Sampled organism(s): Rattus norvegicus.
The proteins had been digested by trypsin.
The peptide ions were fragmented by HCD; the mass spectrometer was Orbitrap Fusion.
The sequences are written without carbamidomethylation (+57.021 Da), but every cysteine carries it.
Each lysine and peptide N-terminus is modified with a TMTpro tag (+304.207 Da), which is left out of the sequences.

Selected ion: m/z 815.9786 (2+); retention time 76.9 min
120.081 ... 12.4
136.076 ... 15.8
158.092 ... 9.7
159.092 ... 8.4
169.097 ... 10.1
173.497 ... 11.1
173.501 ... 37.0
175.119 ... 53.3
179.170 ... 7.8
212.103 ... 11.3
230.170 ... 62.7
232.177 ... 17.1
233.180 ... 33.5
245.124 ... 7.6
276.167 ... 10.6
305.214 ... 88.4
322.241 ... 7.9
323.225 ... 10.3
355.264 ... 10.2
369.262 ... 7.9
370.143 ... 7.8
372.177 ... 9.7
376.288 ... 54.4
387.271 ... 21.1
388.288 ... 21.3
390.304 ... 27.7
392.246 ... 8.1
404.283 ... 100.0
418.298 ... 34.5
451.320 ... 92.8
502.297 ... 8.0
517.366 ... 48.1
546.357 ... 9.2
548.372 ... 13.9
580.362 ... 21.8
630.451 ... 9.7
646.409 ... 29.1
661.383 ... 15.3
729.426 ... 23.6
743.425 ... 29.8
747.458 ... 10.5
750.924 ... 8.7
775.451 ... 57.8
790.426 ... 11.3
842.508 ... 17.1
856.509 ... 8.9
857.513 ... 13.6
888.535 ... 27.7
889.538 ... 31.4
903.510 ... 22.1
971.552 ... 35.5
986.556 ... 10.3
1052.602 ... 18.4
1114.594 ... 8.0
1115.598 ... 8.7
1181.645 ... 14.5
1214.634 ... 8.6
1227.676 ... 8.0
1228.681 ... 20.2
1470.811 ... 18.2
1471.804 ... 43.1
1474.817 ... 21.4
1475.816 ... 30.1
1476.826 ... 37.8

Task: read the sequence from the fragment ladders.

The precursor sits at m/z 815.9786 with charge 2+, so the neutral mass is 1629.943 Da.

Start at 19.018 (water plus a proton) and follow the y series from the C-terminus:
y1 451.320: +432.302 = K(+304.21)
y2 580.362: +129.042 = E
y3 743.425: +163.063 = Y
y4 856.509: +113.084 = L/I
y6 1114.594: +258.085 = perhaps E + E
y7 1227.676: +113.082 = L/I
MH+ minus the last y ion: 403.27 = V with the terminal +304.21

Reading the b ions from the N-terminus, with a proton (1.007) as the start:
b1 404.283: +403.276 = V with the terminal +304.21
b2 517.366: +113.083 = L/I
b3 646.409: +129.043 = E
b4 775.451: +129.042 = E
b5 888.535: +113.084 = L/I
How far from the last b ion to MH+ minus water? 724.40 = an unread stretch

So the match is VIEEIYEK, and its mass works out to 1629.947 Da. Note that the steps do not separate L from I.

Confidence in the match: high, 99%
Assignments: b1 at 404.283, y1 at 451.320, tag ion at 305.214, b4 at 775.451, a1 at 376.288, b2 at 517.366, b5 M+1 at 889.538, y3 at 743.425, b3 at 646.409, b5 at 888.535, y2 at 580.362, Imm-Y at 136.076, a4 at 747.458, int. IEE at 372.177, y4 at 856.509, y6 M+1 at 1115.598, y6 at 1114.594, y7 at 1227.676